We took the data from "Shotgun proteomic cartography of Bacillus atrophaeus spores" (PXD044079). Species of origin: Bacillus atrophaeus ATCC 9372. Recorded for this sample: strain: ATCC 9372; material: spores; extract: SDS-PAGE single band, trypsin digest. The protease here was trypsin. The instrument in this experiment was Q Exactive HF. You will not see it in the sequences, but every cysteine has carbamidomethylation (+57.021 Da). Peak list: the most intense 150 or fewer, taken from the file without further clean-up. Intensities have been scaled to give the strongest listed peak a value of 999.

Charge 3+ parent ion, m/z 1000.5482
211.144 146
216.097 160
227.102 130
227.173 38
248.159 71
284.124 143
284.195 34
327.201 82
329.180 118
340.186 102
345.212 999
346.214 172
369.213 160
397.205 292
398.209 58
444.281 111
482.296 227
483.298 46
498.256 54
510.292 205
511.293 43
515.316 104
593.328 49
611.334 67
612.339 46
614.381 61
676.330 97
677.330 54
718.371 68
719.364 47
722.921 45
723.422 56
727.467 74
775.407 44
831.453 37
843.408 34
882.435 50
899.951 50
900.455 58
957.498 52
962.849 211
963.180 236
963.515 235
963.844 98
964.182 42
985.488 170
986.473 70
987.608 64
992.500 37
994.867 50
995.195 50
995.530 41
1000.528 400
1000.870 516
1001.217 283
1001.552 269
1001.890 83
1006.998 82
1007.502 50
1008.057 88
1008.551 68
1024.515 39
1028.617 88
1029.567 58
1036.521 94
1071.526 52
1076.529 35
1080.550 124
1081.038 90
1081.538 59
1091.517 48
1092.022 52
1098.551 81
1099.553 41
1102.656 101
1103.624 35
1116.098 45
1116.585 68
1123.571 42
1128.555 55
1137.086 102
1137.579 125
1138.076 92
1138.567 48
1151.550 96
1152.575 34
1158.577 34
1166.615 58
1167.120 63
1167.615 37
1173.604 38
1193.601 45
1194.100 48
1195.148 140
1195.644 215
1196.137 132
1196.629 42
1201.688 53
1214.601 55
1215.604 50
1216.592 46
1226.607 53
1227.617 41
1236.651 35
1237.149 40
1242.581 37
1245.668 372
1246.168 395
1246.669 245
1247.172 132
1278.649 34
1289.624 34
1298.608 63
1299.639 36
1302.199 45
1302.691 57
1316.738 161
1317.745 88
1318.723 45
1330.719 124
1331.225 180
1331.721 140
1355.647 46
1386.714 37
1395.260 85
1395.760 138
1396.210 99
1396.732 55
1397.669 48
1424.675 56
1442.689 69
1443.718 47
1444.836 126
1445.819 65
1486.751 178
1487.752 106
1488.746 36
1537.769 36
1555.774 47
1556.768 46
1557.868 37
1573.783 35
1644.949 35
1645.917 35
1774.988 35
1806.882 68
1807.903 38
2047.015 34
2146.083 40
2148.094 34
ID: LPEGITGTTDLQESLKDVDFIIVAVPTK
Confidence: 90%
Also possible: PLEGITGTTDLQESLKDVDFIIVAVPTK - 10%
PTMs: none
Mass error: +3.8 ppm
Share of listed intensity explained: 67%
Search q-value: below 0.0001
Source protein: Glycerol-3-phosphate dehydrogenase [NAD(P)+] (gpsA, A0ABM5LY45)
Location: 55-82
Organism: Bacillus atrophaeus
Stretches of unproven order: T9-D10, T27-K28
Fragment assignments (first sequence): 248.159 -> y2 | 345.212 -> y3 | 444.281 -> y4 | 515.316 -> y5 | 614.381 -> y6 | 727.467 -> y7 | 987.608 -> y9 | 1102.656 -> y10 | 1316.738 -> y12 | 1444.836 -> y13 | 722.921 -> y13^2+ | 1644.949 -> y15 | 1008.057 -> y18^2+ | 1116.098 -> y20^2+ | 1166.615 -> y21^2+ | 1195.148 -> y22^2+ | 1245.668 -> y23^2+ | 1302.199 -> y24^2+ | 1330.719 -> y25^2+ | 1395.260 -> y26^2+ | 962.849 -> y27^3+ | 211.144 -> b2 | 340.186 -> b3 | 397.205 -> b4 | 510.292 -> b5 | 611.334 -> b6 | 985.488 -> b10 | 1098.551 -> b11 | 1226.607 -> b12 | 1355.647 -> b13 | 1442.689 -> b14 | 1555.774 -> b15 | 899.951 -> b17^2+ | 1006.998 -> b19^2+ | 1080.550 -> b20^2+ | 1137.086 -> b21^2+ | 1193.601 -> b22^2+ | 1278.649 -> b24^2+ | 327.201 -> y3-H2O | 1236.651 -> y23-H2O^2+ | 1386.714 -> y26-NH3^2+ | 593.328 -> b6-H2O | 1424.675 -> b14-H2O | 1537.769 -> b15-H2O | 1071.526 -> b20-H2O^2+ | 1128.555 -> b21-NH3^2+ | 369.213 -> a4 | 482.296 -> a5 | 994.867 -> precursor-NH3^3+ | 227.102 -> int. PE | 227.173 -> int. II | 284.124 -> int. PEG | 284.195 -> int. IVA | 329.180 -> int. GITG | 498.256 -> int. PEGIT | 346.214 -> y3 isotope | 398.209 -> b4 isotope | 483.298 -> a5 isotope | 511.293 -> b5 isotope | 612.339 -> b6 isotope | 723.422 -> y13^2+ isotope | 900.455 -> b17^2+ isotope | 963.180 -> y27^3+ isotope | 963.515 -> y27^3+ 2nd isotope | 963.844 -> y27^3+ 3rd isotope | 995.195 -> precursor-NH3^3+ isotope | 995.530 -> precursor-NH3^3+ 2nd isotope | 1007.502 -> b19^2+ isotope | 1008.551 -> y18^2+ isotope | 1099.553 -> b11 isotope | 1137.579 -> b21^2+ isotope | 1138.076 -> b21^2+ 2nd isotope | 1167.120 -> y21^2+ isotope | 1167.615 -> y21^2+ 2nd isotope | 1194.100 -> b22^2+ isotope | 1195.644 -> y22^2+ isotope | 1196.137 -> y22^2+ 2nd isotope | 1196.629 -> y22^2+ 3rd isotope | 1227.617 -> b12 isotope | 1237.149 -> y23-H2O^2+ isotope | 1246.168 -> y23^2+ isotope | 1246.669 -> y23^2+ 2nd isotope | 1247.172 -> y23^2+ 3rd isotope | 1302.691 -> y24^2+ isotope | 1317.745 -> y12 isotope | 1331.225 -> y25^2+ isotope | 1331.721 -> y25^2+ 2nd isotope | 1395.760 -> y26^2+ isotope | 1556.768 -> b15 isotope